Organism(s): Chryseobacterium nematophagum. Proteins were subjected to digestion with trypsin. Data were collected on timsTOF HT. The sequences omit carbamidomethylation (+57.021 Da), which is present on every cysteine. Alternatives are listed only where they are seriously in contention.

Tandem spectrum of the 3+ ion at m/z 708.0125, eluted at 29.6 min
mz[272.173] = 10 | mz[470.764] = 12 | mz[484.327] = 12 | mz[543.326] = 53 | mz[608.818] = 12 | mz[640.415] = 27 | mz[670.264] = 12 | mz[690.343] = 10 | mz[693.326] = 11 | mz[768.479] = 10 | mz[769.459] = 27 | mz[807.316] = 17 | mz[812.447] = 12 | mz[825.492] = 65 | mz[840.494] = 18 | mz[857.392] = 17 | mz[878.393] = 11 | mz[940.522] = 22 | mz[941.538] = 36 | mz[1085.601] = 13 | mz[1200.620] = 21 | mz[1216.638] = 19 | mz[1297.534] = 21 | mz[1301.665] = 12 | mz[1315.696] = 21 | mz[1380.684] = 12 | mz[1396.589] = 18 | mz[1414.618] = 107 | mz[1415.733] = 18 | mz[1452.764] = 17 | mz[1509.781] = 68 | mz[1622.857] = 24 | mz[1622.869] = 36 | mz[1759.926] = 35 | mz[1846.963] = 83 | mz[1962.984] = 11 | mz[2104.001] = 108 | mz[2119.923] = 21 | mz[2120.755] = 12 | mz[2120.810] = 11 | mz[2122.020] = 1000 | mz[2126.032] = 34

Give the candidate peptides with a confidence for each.
  CDSHLGHVFEDGPKPTGLR (0.99)

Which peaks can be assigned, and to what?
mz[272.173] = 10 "n/a" | mz[470.764] = 12 "y9++" | mz[484.327] = 12 "n/a" | mz[543.326] = 53 "y5" | mz[608.818] = 12 "y11++" | mz[640.415] = 27 "n/a" | mz[670.264] = 12 "b6" | mz[690.343] = 10 "n/a" | mz[693.326] = 11 "n/a" | mz[768.479] = 10 "y7" | mz[769.459] = 27 "n/a" | mz[807.316] = 17 "b7" | mz[812.447] = 12 "n/a" | mz[825.492] = 65 "y8" | mz[840.494] = 18 "n/a" | mz[857.392] = 17 "n/a" | mz[878.393] = 11 "n/a" | mz[940.522] = 22 "y9" | mz[941.538] = 36 "n/a" | mz[1085.601] = 13 "n/a" | mz[1200.620] = 21 "n/a" | mz[1216.638] = 19 "y11" | mz[1297.534] = 21 "b11" | mz[1301.665] = 12 "n/a" | mz[1315.696] = 21 "y12" | mz[1380.684] = 12 "n/a" | mz[1396.589] = 18 "n/a" | mz[1414.618] = 107 "n/a" | mz[1415.733] = 18 "n/a" | mz[1452.764] = 17 "y13" | mz[1509.781] = 68 "y14" | mz[1622.857] = 24 "n/a" | mz[1622.869] = 36 "y15" | mz[1759.926] = 35 "y16" | mz[1846.963] = 83 "y17" | mz[1962.984] = 11 "n/a" | mz[2104.001] = 108 "n/a" | mz[2119.923] = 21 "n/a" | mz[2120.755] = 12 "n/a" | mz[2120.810] = 11 "n/a" | mz[2122.020] = 1000 "p" | mz[2126.032] = 34 "n/a"

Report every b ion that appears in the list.
b6, b7 and b11.

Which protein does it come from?
peptide-methionine (R)-S-oxide reductase (msrB, A0A3M7LDZ4), residues 114 to 132.

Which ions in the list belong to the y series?
y5, y7, y8, y9, y11, y12, y13, y14, y15, y16 and y17.